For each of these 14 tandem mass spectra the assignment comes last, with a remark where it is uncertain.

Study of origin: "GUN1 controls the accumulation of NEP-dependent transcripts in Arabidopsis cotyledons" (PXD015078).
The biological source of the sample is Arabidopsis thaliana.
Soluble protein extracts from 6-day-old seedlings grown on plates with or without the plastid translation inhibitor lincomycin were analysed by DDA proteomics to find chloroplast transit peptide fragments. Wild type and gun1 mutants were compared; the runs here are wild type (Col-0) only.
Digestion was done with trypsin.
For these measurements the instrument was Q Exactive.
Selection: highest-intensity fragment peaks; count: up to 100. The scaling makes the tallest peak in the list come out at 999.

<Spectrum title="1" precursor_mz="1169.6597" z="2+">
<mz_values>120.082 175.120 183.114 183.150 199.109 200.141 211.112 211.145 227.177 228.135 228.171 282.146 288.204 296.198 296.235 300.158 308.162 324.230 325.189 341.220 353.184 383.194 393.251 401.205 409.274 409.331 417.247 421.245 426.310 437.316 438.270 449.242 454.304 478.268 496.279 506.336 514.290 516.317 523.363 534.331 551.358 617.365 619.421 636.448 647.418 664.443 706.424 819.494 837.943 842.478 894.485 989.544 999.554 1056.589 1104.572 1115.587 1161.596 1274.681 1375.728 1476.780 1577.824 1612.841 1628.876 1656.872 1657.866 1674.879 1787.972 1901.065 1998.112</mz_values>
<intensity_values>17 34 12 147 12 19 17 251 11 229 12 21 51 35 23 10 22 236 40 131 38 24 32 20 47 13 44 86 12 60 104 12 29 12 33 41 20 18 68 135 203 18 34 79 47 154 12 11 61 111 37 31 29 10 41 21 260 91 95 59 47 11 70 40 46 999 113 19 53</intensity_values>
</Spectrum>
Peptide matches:
1) LNLPILPTTTIGS[Formyl]FPQTVELR, probability 90%
Labelled peaks:
120.082: immonium F
175.120: y1
183.150: internal-LP-CO
199.109: internal-PT
200.141: a2
211.112: b2-NH3
211.145: internal-LP
227.177: internal-IL
228.135: b2
282.146: internal-PTT-H2O
288.204: y2
300.158: internal-PTT
324.230: internal-LPI
325.189: internal-NLP
341.220: b3
401.205: internal-PTTT
417.247: y3
421.245: b4-NH3
437.316: internal-LPIL
438.270: b4
514.290: internal-PTTTI
516.317: y4
523.363: a5
534.331: b5-NH3
551.358: b5
617.365: y5
636.448: a6
647.418: b6-NH3
664.443: b6
837.943: y15²⁺
842.478: y7
894.485: y16²⁺
989.544: y8
999.554: y18²⁺
1104.572: y9
1161.596: y10
1274.681: y11
1375.728: y12
1476.780: y13
1577.824: y14
1656.872: y15-H2O
1657.866: y15-NH3
1674.879: y15
1787.972: y16
1998.112: y18

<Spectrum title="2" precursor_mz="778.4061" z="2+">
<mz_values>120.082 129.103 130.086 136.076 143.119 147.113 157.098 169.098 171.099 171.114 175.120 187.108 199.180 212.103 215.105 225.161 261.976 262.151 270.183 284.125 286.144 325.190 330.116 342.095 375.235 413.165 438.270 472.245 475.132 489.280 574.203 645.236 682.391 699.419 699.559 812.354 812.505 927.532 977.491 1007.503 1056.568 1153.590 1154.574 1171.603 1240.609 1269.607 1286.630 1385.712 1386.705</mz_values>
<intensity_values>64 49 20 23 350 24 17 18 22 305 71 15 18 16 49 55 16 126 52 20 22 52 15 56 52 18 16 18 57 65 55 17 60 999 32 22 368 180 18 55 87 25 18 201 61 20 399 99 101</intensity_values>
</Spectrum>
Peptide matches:
1) GIVDS[Formyl]EDLPLNISR, probability 90%
Labelled peaks:
143.119: a2
171.114: b2
175.120: y1
187.108: internal-VD-CO
215.105: internal-VD
262.151: y2
270.183: b3
325.190: internal-PLN
375.235: y3
475.132: internal-DS[Formyl]ED
489.280: y4
682.391: y6-NH3
699.419: y6
812.505: y7
927.532: y8
1056.568: y9
1153.590: y10-H2O
1154.574: y10-NH3
1171.603: y10
1269.607: y11-NH3
1286.630: y11

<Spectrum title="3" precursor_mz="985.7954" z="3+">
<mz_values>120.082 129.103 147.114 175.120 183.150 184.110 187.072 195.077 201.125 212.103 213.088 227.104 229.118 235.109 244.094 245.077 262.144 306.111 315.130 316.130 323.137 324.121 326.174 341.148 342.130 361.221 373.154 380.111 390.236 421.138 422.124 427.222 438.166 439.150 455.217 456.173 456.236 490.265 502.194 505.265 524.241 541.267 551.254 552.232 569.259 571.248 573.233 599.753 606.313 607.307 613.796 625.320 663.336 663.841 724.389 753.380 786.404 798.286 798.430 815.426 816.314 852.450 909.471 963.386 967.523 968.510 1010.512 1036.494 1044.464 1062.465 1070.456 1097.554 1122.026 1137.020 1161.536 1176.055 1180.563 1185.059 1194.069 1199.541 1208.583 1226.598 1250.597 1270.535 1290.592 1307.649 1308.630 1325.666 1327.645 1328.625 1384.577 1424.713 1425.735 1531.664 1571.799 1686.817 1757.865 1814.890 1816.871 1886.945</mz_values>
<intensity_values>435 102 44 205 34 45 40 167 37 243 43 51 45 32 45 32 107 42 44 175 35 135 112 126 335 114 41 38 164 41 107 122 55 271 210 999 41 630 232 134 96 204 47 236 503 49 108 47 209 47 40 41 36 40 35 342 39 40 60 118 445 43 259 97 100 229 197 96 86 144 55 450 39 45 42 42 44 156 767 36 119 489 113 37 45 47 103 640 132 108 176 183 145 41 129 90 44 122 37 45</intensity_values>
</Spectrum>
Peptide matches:
1) NPEDIPW[Dioxidation]GEAGADFVVESTGVFTDKDK, probability 85%
Labelled peaks:
120.082: immonium F
129.103: y1-H2O
147.114: y1
184.110: a2
187.072: internal-GE
195.077: b2-NH3
201.125: internal-DI-CO
212.103: b2
227.104: internal-PE
229.118: internal-DI
244.094: internal-GAD
245.077: internal-ED
262.144: y2
315.130: internal-GEAG
316.130: internal-PW[Dioxidation]
323.137: b3-H2O
324.121: b3-NH3
326.174: internal-DIP
341.148: b3
342.130: internal-PED
373.154: internal-PW[Dioxidation]G
390.236: y3
438.166: b4-H2O
439.150: b4-NH3
455.217: internal-PEDI
456.173: b4
502.194: internal-PW[Dioxidation]GE
505.265: y4
541.267: a5
551.254: b5-H2O
552.232: b5-NH3
569.259: b5
573.233: internal-PW[Dioxidation]GEA
606.313: y5
613.796: y11²⁺
663.336: y12²⁺
663.841: y12²⁺ isotope
753.380: y6
786.404: y14²⁺
852.450: y7
909.471: y8
1010.512: y9
1036.494: y20²⁺
1070.456: b9
1097.554: y10
1137.020: y21-NH3²⁺
1185.059: y22-H2O²⁺
1194.069: y22²⁺
1208.583: y11-H2O
1226.598: y11
1250.597: y23²⁺
1307.649: y12-H2O
1308.630: y12-NH3
1325.666: y12
1384.577: b13
1424.713: y13
1531.664: b14
1571.799: y14
1686.817: y15
1757.865: y16
1814.890: y17

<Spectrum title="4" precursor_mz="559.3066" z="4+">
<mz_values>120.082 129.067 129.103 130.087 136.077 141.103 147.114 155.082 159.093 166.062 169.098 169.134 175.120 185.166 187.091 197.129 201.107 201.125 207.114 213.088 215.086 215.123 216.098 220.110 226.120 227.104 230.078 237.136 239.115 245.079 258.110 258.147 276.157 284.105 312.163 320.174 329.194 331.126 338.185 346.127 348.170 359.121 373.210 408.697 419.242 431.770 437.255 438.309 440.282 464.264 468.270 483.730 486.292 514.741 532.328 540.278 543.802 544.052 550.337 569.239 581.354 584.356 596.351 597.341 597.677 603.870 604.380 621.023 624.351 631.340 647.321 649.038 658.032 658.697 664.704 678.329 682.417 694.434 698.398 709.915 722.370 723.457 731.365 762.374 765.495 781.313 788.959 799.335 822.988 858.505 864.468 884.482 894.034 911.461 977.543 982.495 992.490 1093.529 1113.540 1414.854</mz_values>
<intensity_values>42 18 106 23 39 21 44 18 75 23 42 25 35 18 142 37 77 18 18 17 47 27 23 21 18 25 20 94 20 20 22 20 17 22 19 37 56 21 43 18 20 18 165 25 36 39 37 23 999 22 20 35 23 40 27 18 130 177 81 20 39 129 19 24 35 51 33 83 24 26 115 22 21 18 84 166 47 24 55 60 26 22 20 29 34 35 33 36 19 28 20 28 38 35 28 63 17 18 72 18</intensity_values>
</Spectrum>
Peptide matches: no reliable match

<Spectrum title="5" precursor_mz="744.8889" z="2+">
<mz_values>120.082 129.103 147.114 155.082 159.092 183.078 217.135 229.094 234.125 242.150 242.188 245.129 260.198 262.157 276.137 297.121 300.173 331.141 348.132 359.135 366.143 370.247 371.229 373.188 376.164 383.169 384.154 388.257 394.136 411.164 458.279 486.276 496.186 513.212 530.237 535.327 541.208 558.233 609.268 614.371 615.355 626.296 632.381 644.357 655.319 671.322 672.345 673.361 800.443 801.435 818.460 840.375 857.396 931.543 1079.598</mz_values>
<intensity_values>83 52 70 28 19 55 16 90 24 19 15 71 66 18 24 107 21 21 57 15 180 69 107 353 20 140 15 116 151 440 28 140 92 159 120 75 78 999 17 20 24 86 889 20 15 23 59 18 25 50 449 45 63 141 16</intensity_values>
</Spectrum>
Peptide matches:
1) [Glu->pyro-Glu]-EANNFLWPFQLK, probability 75%
Labelled peaks:
120.082: immonium F
129.103: y1-H2O
147.114: y1
155.082: a2
159.092: immonium W
183.078: b2
217.135: internal-PF-CO
229.094: internal-NN
242.150: internal-QL
242.188: y2-H2O
245.129: internal-PF
260.198: y2
276.137: internal-FQ
297.121: b3
300.173: internal-LW
370.247: y3-H2O
371.229: y3-NH3
373.188: internal-PFQ
376.164: internal-NNF
383.169: a4
388.257: y3
394.136: b4-NH3
411.164: b4
486.276: internal-PFQL
530.237: a5
535.327: y4
541.208: b5-NH3
558.233: b5
615.355: y5-NH3
632.381: y5
671.322: b6
801.435: y6-NH3
818.460: y6
840.375: b7-NH3
857.396: b7
931.543: y7

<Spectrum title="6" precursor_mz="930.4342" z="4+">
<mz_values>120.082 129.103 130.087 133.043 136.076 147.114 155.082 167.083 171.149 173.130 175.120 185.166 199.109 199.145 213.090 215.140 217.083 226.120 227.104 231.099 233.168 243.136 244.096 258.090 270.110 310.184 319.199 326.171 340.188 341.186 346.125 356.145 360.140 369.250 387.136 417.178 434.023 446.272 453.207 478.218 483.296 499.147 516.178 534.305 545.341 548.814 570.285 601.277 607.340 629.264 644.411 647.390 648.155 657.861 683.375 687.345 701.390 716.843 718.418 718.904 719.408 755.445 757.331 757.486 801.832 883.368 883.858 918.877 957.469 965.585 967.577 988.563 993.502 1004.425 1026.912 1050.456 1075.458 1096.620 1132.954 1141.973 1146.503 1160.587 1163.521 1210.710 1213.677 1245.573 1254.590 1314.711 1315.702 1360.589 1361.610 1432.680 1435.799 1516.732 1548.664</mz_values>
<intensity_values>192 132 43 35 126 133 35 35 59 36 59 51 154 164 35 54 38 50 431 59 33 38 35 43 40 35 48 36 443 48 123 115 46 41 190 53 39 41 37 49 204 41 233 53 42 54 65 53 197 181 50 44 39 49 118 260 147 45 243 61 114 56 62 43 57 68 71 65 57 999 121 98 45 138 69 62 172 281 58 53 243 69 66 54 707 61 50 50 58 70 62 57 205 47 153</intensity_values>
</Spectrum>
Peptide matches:
1) C[Carbamidomethyl]PEEIGAGDQGHM[Oxidation]FGYATDETPELMPLSHVLATK selected as M+1, probability 98%
Labelled peaks:
120.082: immonium F
129.103: y1-H2O
130.087: y1-NH3
133.043: a1
136.076: immonium Y
147.114: y1
244.096: internal-AGD
258.090: b2
319.199: y3
340.188: internal-PEL
346.125: internal-TDE
356.145: internal-PEE
387.136: b3
483.296: y9²⁺
516.178: b4
534.305: internal-PLSHV
548.814: y10²⁺
629.264: b5
647.390: internal-PLSHVL
718.418: y13²⁺
755.445: y7
757.331: b7
801.832: b15²⁺
883.368: b16²⁺
918.877: b17²⁺
965.585: y9
1026.912: b19²⁺
1096.620: y10
1132.954: b21-H2O²⁺
1141.973: b21²⁺
1160.587: y21²⁺
1435.799: y13
1516.732: y28²⁺

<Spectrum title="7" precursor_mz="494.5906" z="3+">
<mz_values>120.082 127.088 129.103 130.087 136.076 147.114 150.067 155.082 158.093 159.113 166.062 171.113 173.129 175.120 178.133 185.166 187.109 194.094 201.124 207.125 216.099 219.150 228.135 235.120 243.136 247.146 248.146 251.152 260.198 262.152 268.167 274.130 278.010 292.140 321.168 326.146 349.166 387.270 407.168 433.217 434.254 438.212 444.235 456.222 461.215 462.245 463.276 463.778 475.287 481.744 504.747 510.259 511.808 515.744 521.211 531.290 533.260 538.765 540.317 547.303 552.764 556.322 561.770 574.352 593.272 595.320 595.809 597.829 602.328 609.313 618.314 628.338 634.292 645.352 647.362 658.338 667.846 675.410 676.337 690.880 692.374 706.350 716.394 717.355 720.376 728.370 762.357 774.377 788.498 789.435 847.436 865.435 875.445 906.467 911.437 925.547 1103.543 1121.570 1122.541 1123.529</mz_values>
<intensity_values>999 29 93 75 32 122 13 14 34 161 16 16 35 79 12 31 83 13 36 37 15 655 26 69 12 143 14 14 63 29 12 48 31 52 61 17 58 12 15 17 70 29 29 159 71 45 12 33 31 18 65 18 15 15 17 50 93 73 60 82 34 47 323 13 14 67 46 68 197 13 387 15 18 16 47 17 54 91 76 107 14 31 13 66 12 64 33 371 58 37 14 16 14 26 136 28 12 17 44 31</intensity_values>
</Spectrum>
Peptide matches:
1) FVIGGPHGDAGLT[Formyl]GR, probability 85%
Labelled peaks:
120.082: immonium F
127.088: internal-GP-CO
155.082: internal-GP
158.093: y1-NH3
171.113: internal-IG
175.120: y1
207.125: internal-PH-CO
219.150: a2
228.135: internal-IGG
235.120: internal-PH
243.136: internal-LT[Formyl]
247.146: b2
292.140: internal-GPH
349.166: internal-GGPH
407.168: internal-PHGD
456.222: y9²⁺
504.747: b11²⁺
531.290: y5
533.260: y11²⁺
552.764: y12-H2O²⁺
561.770: y12²⁺
602.328: y6
609.313: y13-H2O²⁺
618.314: y13²⁺
667.846: y14²⁺
717.355: y7
774.377: y8
911.437: y9
1121.570: b12
1122.541: y12

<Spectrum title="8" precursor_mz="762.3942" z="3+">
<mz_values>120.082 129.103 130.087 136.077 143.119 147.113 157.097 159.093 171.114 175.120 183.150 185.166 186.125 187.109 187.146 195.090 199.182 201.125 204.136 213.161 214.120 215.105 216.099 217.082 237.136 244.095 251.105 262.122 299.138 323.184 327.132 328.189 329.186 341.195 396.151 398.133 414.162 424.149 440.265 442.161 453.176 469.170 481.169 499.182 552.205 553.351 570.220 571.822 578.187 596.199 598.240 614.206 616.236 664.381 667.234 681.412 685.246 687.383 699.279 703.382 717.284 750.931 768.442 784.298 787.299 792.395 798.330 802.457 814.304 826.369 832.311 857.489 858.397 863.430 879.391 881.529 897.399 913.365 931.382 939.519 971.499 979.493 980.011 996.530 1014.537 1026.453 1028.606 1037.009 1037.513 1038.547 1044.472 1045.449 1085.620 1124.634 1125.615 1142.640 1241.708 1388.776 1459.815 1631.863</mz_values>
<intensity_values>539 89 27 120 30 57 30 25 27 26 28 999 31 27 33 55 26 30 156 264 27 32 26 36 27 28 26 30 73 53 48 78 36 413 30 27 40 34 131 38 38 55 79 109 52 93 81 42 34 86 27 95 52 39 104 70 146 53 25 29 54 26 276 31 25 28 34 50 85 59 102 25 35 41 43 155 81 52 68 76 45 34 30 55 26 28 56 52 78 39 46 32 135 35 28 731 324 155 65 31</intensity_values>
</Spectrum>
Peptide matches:
1) LVDTN[Ammonia-loss]GAGDAFVGGFLSQLVHGK, probability 70%
Labelled peaks:
120.082: immonium F
129.103: y1-H2O
130.087: y1-NH3
147.113: y1
157.097: internal-VG
185.166: a2
186.125: y2-H2O
187.109: y2-NH3
195.090: internal-HG
201.125: internal-LS
204.136: y2
213.161: b2
214.120: internal-VGG
215.105: internal-VD
216.099: internal-SQ
217.082: internal-DT
237.136: internal-VH
244.095: internal-AGD
262.122: internal-GGF
323.184: y3-H2O
327.132: internal-TN[Ammonia-loss]GA
328.189: b3
329.186: internal-LSQ
341.195: y3
440.265: y4
553.351: y5
571.822: y11²⁺
664.381: y6-NH3
681.412: y6
768.442: y7
826.369: b9
879.391: b10-H2O
881.529: y8
897.399: b10
979.493: y20²⁺
1026.453: b11-H2O
1028.606: y9
1037.009: y21²⁺
1037.513: y21²⁺ isotope
1044.472: b11
1085.620: y10
1124.634: y11-H2O
1125.615: y11-NH3
1142.640: y11
1241.708: y12
1388.776: y13
1459.815: y14
1631.863: y16

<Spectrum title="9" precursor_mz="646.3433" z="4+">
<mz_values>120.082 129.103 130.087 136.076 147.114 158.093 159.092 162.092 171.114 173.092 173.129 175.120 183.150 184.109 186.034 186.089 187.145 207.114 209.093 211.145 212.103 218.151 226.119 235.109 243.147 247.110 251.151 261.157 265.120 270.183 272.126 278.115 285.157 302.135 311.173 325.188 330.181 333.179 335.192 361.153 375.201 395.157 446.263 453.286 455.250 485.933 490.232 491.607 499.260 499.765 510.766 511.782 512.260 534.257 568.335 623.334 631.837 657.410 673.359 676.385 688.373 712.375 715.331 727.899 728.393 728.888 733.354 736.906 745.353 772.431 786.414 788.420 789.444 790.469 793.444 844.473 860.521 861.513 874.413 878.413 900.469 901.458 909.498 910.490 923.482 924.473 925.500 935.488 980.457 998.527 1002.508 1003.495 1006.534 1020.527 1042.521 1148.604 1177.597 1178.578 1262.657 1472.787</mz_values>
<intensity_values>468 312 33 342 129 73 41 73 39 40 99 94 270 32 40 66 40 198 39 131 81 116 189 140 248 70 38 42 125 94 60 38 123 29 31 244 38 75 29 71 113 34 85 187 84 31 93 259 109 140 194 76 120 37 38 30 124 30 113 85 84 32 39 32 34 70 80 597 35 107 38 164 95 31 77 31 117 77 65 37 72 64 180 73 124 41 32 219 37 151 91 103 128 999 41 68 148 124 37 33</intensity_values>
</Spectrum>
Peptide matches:
1) FSLN[Deamidated]GVNYTLPINKPPNSLHGGNK, probability 75%
2) FSLNGVN[Deamidated]YTLPINKPPNSLHGGNK, probability 15%
Labelled peaks for the leading candidate:
120.082: immonium F
129.103: y1-H2O
130.087: y1-NH3
136.076: immonium Y
147.114: y1
183.150: internal-LP-CO
184.109: internal-PN-CO
207.114: a2
211.145: internal-LP
212.103: internal-PN
235.109: b2
243.147: y2-H2O
247.110: internal-YT-H2O
251.151: internal-LH
261.157: y2
265.120: internal-YT
272.126: internal-N[Deamidated]GV
278.115: internal-NY
325.188: internal-PIN
330.181: b3-H2O
375.201: y4
453.286: internal-PINK
491.607: y14³⁺
510.766: y10²⁺
512.260: y5
631.837: y12²⁺
688.373: y13²⁺
712.375: y7
727.899: y14-H2O²⁺
728.393: y14-NH3²⁺
733.354: b7
736.906: y14²⁺
793.444: y15²⁺
878.413: b8-H2O
923.482: y9
925.500: y17²⁺
1002.508: y10-H2O
1003.495: y10-NH3
1020.527: y10
1262.657: y12
1472.787: y14

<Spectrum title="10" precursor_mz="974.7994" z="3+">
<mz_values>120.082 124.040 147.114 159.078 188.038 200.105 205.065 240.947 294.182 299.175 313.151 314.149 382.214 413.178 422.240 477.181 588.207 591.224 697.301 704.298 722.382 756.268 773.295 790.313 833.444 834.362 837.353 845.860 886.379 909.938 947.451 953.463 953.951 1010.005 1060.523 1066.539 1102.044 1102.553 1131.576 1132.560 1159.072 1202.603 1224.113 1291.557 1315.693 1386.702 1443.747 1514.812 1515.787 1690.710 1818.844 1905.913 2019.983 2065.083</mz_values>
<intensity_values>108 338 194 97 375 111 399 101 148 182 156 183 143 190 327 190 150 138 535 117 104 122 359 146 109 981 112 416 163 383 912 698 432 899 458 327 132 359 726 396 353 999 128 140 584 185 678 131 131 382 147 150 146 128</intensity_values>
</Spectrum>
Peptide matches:
1) GM[Oxidation]SNAQNAILSGC[Carbamidomethyl]SAGALAAILHC[Carbamidomethyl]DQFK selected as M+1, probability 99%
Labelled peaks:
120.082: immonium F
147.114: y1
159.078: internal-SA
200.105: internal-AQ
205.065: b2
294.182: y2
299.175: internal-NAI
314.149: internal-NAQ
413.178: b5-CH4SO
422.240: y3
477.181: b5
588.207: b6-NH3
697.301: y5
722.382: y13²⁺
773.295: b8-NH3
790.313: b8
834.362: y6
886.379: b9-NH3
909.938: y17²⁺
947.451: y7
953.463: y18²⁺
1010.005: y19²⁺
1060.523: y8
1066.539: y20²⁺
1102.044: y21²⁺
1102.553: y21²⁺ isotope
1131.576: y9
1159.072: y22²⁺
1202.603: y10
1315.693: y11
1386.702: y12
1443.747: y13
1818.844: y17
1905.913: y18

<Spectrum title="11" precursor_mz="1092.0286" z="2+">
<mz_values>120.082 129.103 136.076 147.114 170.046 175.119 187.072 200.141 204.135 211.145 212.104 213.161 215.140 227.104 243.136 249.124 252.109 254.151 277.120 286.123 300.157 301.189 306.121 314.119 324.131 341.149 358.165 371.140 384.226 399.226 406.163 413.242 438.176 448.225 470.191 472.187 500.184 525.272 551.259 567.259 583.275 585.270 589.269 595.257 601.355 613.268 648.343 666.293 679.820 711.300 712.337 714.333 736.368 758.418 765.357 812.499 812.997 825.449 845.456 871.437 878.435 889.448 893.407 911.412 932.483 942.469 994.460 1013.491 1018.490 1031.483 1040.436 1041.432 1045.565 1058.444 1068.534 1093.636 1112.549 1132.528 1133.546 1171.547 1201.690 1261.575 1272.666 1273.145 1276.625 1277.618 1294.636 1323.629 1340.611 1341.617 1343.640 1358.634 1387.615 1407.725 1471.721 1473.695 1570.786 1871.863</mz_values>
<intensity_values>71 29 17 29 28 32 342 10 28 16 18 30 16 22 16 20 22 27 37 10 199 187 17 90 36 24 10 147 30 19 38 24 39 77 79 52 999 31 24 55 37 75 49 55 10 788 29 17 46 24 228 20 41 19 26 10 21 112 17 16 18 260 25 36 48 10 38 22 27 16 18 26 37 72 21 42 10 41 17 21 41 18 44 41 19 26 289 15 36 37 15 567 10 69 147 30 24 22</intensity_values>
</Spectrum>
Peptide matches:
1) C[Pyro-carbamidomethyl]GLGELVLPENEPGSSIM[Oxidation]PGK, probability 70%
Labelled peaks:
129.103: y1-H2O
147.114: y1
187.072: internal-GE
204.135: y2
211.145: internal-LP
213.161: internal-LV
215.140: internal-EL-CO
227.104: internal-PE
243.136: internal-EL
286.123: a3
300.157: internal-LGE
301.189: y3
314.119: b3
341.149: internal-PEN
371.140: b4
384.226: y4-CH4SO
399.226: internal-GELV
413.242: internal-LGEL
448.225: y4
470.191: internal-PENE
472.187: a5
500.184: b5
585.270: a6
589.269: internal-PGSSIM[Oxidation]
595.257: b6-H2O
613.268: b6
648.343: y6
679.820: y13²⁺
712.337: b7
736.368: y14²⁺
825.449: y9-CH4SO
871.437: y9-H2O
889.448: y9
1018.490: y10
1068.534: y11-CH4SO
1132.528: y11
1261.575: y12
1294.636: y13-CH4SO
1340.611: y13-H2O
1341.617: y13-NH3
1358.634: y13
1407.725: y14-CH4SO
1471.721: y14
1570.786: y15

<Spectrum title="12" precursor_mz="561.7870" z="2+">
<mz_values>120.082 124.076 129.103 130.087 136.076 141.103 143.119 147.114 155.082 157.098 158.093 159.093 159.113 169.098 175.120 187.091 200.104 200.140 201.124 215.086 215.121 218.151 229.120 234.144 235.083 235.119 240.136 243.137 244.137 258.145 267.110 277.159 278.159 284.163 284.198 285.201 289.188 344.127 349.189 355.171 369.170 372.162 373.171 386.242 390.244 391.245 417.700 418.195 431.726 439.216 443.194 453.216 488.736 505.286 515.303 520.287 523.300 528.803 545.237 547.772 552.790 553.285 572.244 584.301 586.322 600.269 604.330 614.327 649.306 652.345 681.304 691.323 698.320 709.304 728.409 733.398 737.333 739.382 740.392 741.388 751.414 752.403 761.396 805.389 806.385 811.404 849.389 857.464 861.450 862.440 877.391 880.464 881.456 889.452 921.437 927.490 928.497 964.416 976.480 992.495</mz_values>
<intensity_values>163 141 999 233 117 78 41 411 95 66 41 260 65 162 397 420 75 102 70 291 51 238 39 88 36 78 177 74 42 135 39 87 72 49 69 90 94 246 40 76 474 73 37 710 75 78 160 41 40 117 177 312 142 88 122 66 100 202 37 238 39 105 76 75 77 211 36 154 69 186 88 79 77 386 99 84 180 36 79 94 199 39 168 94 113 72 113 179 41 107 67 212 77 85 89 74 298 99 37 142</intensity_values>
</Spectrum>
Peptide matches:
1) M[Oxidation]LE[Dehydrated]VEHPAAK, probability 80%
Labelled peaks:
129.103: y1-H2O
130.087: y1-NH3
147.114: y1
200.140: y2-H2O
201.124: y2-NH3
218.151: y2
240.136: internal-PAA
289.188: y3
369.170: b6²⁺
372.162: b3
386.242: y4
417.700: b7²⁺
431.726: y8²⁺
453.216: b8²⁺
488.736: b9²⁺
523.300: y5
552.790: prec-H2O²⁺
600.269: b5
652.345: y6
733.398: y7-H2O
737.333: b6
751.414: y7
862.440: y8

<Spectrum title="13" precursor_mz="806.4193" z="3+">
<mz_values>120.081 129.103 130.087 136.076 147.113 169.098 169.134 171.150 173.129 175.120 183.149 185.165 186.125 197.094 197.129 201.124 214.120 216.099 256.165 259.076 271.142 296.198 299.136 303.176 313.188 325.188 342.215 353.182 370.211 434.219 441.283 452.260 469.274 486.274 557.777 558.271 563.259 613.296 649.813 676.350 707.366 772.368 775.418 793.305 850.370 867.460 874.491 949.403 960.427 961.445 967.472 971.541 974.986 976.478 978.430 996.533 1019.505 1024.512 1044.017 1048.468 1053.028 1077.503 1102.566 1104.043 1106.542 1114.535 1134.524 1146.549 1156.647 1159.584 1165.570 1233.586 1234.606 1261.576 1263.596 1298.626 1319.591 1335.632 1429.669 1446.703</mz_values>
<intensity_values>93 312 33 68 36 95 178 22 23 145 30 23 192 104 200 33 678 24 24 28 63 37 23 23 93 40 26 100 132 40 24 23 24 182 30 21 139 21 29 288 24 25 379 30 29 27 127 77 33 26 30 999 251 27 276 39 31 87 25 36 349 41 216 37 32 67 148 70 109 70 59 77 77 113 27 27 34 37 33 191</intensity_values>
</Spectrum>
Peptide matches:
1) VNVGVGAYRDDN[Deamidated]GKPVVLEC[Carbamidomethyl]VR, probability 98%
Labelled peaks:
136.076: immonium Y
169.134: internal-PV-CO
175.120: y1
186.125: a2
197.094: b2-NH3
197.129: internal-PV
214.120: b2
256.165: internal-VGV
271.142: internal-NVG
296.198: internal-PVV
313.188: b3
342.215: a4
353.182: b4-NH3
370.211: b4
434.219: y3
441.283: a5
469.274: b5
486.274: y8²⁺
563.259: y4
676.350: y5
772.368: b15²⁺
775.418: y6
874.491: y7
971.541: y8
974.986: y17²⁺
1024.512: y18²⁺
1044.017: y19-H2O²⁺
1053.028: y19²⁺
1102.566: y20²⁺
1146.549: b11
1156.647: y10
1159.584: y21²⁺
1233.586: a12
1261.576: b12
1429.669: b14-NH3
1446.703: b14

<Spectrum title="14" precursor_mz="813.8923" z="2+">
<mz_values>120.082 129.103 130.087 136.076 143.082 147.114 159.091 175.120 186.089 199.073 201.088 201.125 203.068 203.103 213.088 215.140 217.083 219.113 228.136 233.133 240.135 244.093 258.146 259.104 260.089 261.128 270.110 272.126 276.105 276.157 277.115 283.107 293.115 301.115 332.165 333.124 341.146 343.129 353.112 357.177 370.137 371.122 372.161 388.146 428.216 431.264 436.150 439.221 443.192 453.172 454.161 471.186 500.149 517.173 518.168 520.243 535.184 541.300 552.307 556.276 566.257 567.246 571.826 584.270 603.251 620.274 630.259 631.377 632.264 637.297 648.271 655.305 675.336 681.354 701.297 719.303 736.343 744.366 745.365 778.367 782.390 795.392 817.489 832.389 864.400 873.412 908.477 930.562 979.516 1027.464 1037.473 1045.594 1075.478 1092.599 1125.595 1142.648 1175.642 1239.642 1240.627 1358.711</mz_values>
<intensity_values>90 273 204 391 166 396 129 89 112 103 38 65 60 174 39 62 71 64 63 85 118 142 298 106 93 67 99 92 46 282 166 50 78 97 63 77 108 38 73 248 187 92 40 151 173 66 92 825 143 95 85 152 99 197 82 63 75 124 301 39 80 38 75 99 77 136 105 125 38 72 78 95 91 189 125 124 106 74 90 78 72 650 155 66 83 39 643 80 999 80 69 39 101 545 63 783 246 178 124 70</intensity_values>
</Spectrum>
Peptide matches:
1) SN[Deamidated]GQM[Oxidation]LAINEIYEK, probability 99%
Labelled peaks:
129.103: y1-H2O
130.087: y1-NH3
136.076: immonium Y
147.114: y1
186.089: internal-GQ
203.068: b2
228.136: internal-IN
233.133: internal-M[Oxidation]L-CO
244.093: internal-NE
258.146: y2-H2O
260.089: b3
261.128: internal-M[Oxidation]L
276.105: internal-QM[Oxidation]
276.157: y2
293.115: internal-YE
301.115: internal-N[Deamidated]GQ
332.165: internal-M[Oxidation]LA
333.124: internal-GQM[Oxidation]
357.177: internal-INE
370.137: b4-H2O
371.122: b4-NH3
388.146: b4
428.216: internal-AINE
439.221: y3
471.186: b5-CH4SO
517.173: b5-H2O
520.243: internal-NEIY
535.184: b5
552.307: y4
584.270: b6-CH4SO
620.274: a6
630.259: b6-H2O
648.271: b6
655.305: b7-CH4SO
681.354: y5
701.297: b7-H2O
719.303: b7
778.367: y6-NH3
795.392: y6
832.389: b8
908.477: y7
979.516: y8
1075.478: b10
1092.599: y9
1175.642: y10-CH4SO
1239.642: y10